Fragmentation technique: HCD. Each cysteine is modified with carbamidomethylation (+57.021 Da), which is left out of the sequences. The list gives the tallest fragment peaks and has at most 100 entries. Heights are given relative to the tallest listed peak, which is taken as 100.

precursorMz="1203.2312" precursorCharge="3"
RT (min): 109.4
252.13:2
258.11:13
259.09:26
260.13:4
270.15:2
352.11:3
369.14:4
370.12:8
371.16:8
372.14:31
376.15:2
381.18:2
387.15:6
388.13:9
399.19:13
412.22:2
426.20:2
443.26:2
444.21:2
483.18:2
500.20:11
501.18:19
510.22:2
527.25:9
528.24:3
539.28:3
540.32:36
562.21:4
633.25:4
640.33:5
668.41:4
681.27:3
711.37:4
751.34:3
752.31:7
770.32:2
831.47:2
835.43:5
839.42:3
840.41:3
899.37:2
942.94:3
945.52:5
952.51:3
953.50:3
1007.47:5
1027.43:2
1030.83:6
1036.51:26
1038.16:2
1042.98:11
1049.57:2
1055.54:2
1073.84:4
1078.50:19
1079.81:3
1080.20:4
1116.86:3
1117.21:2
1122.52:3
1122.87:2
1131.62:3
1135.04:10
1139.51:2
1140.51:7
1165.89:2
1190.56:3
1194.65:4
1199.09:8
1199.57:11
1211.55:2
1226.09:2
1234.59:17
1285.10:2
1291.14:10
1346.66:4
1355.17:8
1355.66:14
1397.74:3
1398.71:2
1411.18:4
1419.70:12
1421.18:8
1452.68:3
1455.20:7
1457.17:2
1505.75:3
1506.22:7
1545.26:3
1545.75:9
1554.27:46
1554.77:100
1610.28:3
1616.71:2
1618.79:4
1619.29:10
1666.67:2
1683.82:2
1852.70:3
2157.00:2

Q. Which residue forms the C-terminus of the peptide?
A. K, lysine.

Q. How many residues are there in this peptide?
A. The peptide is 32 residues long.

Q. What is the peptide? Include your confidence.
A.
1. (carb)-AEQEPTAEQLAQIAAENEEDEHSVNYKPPAQK (confidence 0.99)

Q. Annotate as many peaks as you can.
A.
  1554.77 y28 2+ isotope
  1554.27 y28 2+
  540.32 y5
  259.09 internal-EE
  501.18 b4
  1078.50 y19 2+
  1234.59 y22 2+
  1355.66 y24 2+ isotope
  399.19 internal-EPTA
  258.11 internal-EQ
  1419.70 y25 2+
  1042.98 y18 2+
  1291.14 y23 2+
  1619.29 y29 2+ isotope
  1135.04 y20 2+
  527.25 internal-PTAEQ
  1545.75 y28-NH3 2+
  1199.09 y21 2+
  1355.17 y24 2+
  1140.51 b10
  752.31 b7-H2O
  1455.20 y26 2+
  387.15 internal-EQE
  640.33 internal-PTAEQL
  1007.47 y17 2+
  945.52 y8
  1346.66 y24-NH3 2+
  1618.79 y29 2+
  668.41 y6
  369.14 internal-EQE-H2O
  1411.18 y25-NH3 2+
  1505.75 y27 2+
  1545.26 y28-H2O 2+
  681.27 b6-H2O
  1610.28 y29-NH3 2+
  1452.68 b13
  1131.62 y10
  1397.74 y12
  942.94 y16 2+
  1190.56 y21-NH3 2+
  1122.52 b10-H2O
  252.13 internal-PTA-H2O
  483.18 b4-H2O
  270.15 internal-PTA
  770.32 b7
  899.37 b8
  1027.43 b9
  831.47 y7
  1211.55 b11
  1226.09 y22-NH3 2+
  443.26 y4

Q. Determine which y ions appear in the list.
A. y4, y5, y6, y7, y8, y10, y12, y16, y17, y18, y19, y20, y21, y22, y23, y24, y25, y26, y27, y28 and y29.

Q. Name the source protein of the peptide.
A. Rho GDP-dissociation inhibitor 1 (ARHGDIA, P52565), residues 2 to 33.